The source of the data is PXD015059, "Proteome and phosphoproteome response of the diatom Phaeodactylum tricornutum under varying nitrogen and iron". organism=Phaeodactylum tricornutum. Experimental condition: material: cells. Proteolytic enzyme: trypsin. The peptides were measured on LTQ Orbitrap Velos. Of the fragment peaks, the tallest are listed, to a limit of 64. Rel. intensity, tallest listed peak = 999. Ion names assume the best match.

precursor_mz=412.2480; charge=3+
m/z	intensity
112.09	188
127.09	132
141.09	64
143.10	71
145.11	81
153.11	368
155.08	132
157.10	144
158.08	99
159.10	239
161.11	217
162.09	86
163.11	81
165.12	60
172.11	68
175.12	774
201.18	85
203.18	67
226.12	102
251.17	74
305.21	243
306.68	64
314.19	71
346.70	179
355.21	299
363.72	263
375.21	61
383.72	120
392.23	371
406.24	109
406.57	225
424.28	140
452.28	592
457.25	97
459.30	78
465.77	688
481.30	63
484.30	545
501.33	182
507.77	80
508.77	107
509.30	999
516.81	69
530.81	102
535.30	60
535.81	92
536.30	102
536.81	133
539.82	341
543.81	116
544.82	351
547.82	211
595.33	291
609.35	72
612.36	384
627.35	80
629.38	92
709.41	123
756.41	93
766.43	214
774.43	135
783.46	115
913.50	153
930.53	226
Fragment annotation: y1 +R = 175.12 | y4 +GIR = 501.33 | y4(2+) = 251.17 | y5 +Q = 629.38 | y6(2+) +P = 363.72 | y7 +G = 783.46 | y7(2+) = 392.23 | b1 +[iTRAQ8plex]-F = 452.28 | b2 +G = 509.30 | b7(2+) = 530.81 | y2-NH3 = 314.19 | y4-NH3 = 484.30 | y5-NH3 = 612.36 | y5-NH3(2+) = 306.68 | y6-NH3 = 709.41 | y6-NH3(2+) = 355.21 | y7-NH3 = 766.43 | y7-NH3(2+) = 383.72 | a1 = 424.28 | a2 = 481.30 | precursor-H2O(3+) = 406.24 | precursor-NH3(3+) = 406.57 | int. GP-CO = 127.09 | int. GP = 155.08 | int. PQ = 226.12 | immonium R-NH3 = 112.09
Top candidate: [iTRAQ8plex]-FGPQGIRR (99%)
Formula: C48[13C]7H91N18[15N]O13; Theoretical neutral mass: 1233.7249 Da; Mass error: -2.2 ppm; Bond coverage: 5 of 7; Protein: Agmatinase (PTTT1_LOCUS35027, A0A8J9X984); Organism: Phaeodactylum tricornutum; Order taken from the database: G5-R7